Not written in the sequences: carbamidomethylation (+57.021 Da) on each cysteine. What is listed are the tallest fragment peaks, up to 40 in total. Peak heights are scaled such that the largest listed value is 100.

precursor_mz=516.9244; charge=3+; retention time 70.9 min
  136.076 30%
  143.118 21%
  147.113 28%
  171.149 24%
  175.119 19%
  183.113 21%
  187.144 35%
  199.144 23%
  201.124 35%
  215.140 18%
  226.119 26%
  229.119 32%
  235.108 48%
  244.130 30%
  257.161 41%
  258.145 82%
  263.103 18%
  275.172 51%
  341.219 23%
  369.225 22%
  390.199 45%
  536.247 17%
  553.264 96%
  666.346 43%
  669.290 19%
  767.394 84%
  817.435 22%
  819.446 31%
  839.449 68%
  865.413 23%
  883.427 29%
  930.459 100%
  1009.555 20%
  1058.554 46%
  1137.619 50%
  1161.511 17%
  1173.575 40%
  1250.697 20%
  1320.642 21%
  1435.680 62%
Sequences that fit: unassigned

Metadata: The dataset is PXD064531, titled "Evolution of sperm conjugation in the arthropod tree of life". Digestion protease: trypsin. What were the spectra measured on? Orbitrap Fusion Lumos.